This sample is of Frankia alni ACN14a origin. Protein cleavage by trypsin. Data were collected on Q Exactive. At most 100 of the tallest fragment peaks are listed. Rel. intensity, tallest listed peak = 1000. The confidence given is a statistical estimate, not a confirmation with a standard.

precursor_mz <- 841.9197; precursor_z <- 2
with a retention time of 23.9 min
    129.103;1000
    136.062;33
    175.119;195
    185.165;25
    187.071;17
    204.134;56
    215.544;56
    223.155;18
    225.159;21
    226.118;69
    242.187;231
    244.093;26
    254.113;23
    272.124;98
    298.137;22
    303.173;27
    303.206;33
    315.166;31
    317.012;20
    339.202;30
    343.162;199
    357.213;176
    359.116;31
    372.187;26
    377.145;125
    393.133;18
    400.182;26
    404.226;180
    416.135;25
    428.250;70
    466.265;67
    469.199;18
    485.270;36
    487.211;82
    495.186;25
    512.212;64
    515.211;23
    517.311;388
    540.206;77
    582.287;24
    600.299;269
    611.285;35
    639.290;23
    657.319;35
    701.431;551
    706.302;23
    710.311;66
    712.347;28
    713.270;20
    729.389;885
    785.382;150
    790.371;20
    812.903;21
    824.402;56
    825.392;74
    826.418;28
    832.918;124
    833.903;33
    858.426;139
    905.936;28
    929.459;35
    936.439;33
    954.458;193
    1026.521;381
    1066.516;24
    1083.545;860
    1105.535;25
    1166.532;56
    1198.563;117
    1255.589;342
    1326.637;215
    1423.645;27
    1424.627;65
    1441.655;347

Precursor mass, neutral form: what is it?
Subtract 1.00728 from the m/z and multiply the result by 2: 1681.825 Da.

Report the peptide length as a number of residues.
It contains 16 residues.

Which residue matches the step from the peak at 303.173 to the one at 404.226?
Between the peaks lies a gap of 101.053, matching threonine (T), for which the residue mass is 101.048.

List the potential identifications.
LKDAGDGPAEPDITQR
Chance of being right: 99%

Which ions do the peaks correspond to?
y1: 175.12
int(DA): 187.07
b2-NH3: 225.16
int(GPA): 226.12
b2: 242.19
int(DAG): 244.09
y2: 303.17
int(KDA): 315.17
b3-H2O: 339.20
b3: 357.21
int(KDAG): 372.19
y3: 404.23
b4: 428.25
b5: 485.27
y4: 517.31
b6-H2O: 582.29
b6: 600.30
b7: 657.32
y6: 729.39
y15 2+: 785.38
parent-H2O 2+: 832.92
y7: 858.43
y8: 929.46
b10-H2O: 936.44
b10: 954.46
y9: 1026.52
y10-NH3: 1066.52
y10: 1083.55
b12: 1166.53
y11: 1198.56
y12: 1255.59
y13: 1326.64
y14-H2O: 1423.65
y14-NH3: 1424.63
y14: 1441.66

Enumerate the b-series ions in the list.
b2, b3, b4, b5, b6, b7, b10 and b12.

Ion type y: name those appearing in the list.
y1, y2, y3, y4, y6, y7, y8, y9, y10, y11, y12, y13, y14 and y15.